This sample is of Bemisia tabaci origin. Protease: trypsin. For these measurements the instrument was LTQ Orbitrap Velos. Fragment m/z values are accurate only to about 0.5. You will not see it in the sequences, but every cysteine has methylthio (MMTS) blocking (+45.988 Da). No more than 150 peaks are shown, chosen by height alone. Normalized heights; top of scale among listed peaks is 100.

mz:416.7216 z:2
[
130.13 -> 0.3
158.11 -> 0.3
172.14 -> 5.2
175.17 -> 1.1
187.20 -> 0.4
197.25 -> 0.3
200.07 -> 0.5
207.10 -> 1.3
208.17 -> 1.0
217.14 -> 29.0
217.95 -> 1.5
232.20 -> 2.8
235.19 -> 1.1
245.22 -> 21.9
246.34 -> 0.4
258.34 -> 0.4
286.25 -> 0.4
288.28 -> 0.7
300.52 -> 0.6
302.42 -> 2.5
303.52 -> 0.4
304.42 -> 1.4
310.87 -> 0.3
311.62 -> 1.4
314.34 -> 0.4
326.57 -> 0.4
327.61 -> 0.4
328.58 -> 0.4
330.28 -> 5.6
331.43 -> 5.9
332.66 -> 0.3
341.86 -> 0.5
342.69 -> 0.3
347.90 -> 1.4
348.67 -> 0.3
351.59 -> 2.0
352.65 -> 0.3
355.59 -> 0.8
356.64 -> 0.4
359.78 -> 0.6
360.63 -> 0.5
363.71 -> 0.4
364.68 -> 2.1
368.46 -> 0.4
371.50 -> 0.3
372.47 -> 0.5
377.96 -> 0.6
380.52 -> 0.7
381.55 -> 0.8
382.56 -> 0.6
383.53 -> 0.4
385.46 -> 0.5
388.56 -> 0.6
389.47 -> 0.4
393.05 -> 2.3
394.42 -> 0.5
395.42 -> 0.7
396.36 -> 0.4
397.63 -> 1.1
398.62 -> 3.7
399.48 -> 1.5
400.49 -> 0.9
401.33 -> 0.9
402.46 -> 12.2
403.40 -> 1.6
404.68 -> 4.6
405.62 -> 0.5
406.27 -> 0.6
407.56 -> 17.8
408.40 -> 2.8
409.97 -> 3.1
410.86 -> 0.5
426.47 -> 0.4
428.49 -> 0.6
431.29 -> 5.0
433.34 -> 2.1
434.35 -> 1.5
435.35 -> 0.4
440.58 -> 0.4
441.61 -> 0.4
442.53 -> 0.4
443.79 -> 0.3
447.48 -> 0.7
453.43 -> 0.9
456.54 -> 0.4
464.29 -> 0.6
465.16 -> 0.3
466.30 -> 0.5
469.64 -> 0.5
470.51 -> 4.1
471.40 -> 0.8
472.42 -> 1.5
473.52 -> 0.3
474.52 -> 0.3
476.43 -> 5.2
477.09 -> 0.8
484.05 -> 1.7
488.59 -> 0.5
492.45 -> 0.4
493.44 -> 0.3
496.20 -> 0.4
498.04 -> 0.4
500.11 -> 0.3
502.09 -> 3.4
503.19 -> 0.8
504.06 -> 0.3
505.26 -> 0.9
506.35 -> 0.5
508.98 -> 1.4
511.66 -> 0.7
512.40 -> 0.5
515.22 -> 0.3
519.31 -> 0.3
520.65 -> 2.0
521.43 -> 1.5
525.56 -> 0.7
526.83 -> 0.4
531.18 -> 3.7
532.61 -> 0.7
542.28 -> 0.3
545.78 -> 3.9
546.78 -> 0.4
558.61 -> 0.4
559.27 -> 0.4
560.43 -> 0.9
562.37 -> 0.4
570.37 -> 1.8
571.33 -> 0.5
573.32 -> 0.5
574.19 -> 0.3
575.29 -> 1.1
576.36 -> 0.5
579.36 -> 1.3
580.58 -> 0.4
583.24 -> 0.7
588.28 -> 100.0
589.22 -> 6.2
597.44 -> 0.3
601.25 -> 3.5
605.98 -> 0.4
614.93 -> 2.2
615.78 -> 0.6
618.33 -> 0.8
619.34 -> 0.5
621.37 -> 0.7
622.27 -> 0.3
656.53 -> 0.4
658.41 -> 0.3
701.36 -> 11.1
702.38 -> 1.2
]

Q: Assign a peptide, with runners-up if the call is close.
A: MLGEAVGR
Posterior probability: 99%

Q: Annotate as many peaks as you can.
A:
  588.28 y6
  217.14 a2
  245.22 b2
  407.56 prec-H2O²⁺
  402.46 y4
  701.36 y7
  589.22 y6 13C
  331.43 y3
  431.29 b4
  601.25 b6
  502.09 b5
  232.20 y2
  403.40 y4 13C
  702.38 y7 13C
  503.19 b5 13C